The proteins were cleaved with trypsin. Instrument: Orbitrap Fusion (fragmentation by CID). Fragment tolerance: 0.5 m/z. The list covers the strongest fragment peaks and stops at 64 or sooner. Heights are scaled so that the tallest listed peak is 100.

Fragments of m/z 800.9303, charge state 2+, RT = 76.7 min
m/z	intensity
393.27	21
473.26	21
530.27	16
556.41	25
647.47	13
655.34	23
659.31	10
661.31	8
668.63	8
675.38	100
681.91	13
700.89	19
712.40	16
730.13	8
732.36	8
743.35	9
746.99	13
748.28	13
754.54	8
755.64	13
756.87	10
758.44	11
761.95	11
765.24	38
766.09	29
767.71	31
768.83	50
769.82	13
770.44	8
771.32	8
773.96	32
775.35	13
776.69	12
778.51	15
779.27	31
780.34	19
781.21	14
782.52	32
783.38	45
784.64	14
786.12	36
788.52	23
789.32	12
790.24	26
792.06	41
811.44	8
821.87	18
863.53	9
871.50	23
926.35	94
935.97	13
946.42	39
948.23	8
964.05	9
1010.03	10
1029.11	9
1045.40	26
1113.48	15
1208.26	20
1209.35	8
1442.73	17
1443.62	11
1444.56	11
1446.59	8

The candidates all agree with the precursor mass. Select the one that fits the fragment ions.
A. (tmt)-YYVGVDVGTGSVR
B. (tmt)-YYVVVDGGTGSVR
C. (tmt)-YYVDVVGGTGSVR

Option A, (tmt)-YYVGVDVGTGSVR. Matched b and y ions stand at 12 for A, 9 for B and 9 for C.

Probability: 0.99
Peaks accounted for:
675.38 → y7
790.24 → y8
946.42 → y10
1045.40 → y11
393.27 → b1
556.41 → b2
655.34 → b3
712.40 → b4
811.44 → b5
926.35 → b6
783.38 → a5
792.06 → parent-H2O^2